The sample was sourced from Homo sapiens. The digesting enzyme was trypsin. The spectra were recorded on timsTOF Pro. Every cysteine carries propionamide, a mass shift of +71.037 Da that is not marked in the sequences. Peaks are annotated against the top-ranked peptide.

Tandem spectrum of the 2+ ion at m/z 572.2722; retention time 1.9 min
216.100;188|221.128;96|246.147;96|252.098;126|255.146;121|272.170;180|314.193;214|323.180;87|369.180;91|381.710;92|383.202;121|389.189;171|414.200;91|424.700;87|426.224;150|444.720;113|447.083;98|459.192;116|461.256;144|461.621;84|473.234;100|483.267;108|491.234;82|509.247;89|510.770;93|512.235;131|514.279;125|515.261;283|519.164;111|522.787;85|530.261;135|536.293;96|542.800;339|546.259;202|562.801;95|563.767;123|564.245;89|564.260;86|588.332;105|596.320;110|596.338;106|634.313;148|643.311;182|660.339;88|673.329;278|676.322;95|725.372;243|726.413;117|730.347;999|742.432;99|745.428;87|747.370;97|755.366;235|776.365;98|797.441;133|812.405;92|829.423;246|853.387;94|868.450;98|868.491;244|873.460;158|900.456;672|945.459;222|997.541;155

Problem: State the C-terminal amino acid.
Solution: The residue is arginine (R).

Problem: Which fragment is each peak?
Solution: 730.347 is y6+; 900.456 is y8+; 515.261 is y4+; 829.423 is y7+; 216.100 is a2+; 643.311 is y5+; 272.170 is y2+; 563.767 is p-NH3++; 255.146 is y2-NH3+; 383.202 is y3-H2O+; 812.405 is y7-NH3+; 414.200 is b4+

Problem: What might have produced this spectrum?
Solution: NEAVSQNEPR 0.99

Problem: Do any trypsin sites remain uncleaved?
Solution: None were missed.

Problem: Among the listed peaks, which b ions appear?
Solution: b4.